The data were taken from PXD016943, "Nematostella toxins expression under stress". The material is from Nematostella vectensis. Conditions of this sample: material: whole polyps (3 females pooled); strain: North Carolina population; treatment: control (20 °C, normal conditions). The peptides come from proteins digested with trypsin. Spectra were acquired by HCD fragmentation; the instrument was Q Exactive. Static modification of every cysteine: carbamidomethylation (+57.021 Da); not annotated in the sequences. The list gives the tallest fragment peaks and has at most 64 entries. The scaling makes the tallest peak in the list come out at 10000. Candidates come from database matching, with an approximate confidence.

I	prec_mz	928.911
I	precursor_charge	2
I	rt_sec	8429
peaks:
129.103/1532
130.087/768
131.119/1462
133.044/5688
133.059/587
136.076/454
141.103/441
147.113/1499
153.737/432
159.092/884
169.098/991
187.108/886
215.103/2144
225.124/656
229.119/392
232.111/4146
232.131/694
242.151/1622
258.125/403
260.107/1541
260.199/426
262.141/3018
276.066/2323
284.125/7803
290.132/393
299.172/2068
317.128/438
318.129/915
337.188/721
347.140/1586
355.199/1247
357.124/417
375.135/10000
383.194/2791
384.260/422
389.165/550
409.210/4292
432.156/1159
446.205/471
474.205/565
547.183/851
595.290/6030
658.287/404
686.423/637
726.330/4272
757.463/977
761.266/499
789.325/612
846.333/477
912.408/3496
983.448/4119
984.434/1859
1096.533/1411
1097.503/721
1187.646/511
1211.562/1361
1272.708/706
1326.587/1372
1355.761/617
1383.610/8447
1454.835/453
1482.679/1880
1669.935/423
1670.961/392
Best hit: VDCVGDDIAWMWFDK, firm, 99%
Modified residues: only the fixed ones; Calculated mass: 1855.7909 Da; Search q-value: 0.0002; Observed mass: 1855.807 Da; Order not shown by the fragments: V1-D2
Marked peaks:
- y1-H2O, 129.10
- y1-NH3, 130.09
- imm C(cam), 133.04
- y1, 147.11
- imm W, 159.09
- a2, 187.11
- b2, 215.10
- DI internal, 229.12
- CV-CO internal, 232.11
- AW internal, 258.13
- CV internal, 260.11
- y2, 262.14
- DC internal, 276.07
- WM-CO internal, 290.13
- CVG internal, 317.13
- WM internal, 318.13
- a3, 347.14
- b3-H2O, 357.12
- b3, 375.14
- AWM internal, 389.17
- y3, 409.21
- DCVG internal, 432.16
- a4, 446.21
- b4, 474.21
- y4, 595.29
- y5, 726.33
- y6, 912.41
- y7, 983.45
- y8, 1096.53
- y9, 1211.56
- y10, 1326.59
- y11, 1383.61
- y12, 1482.68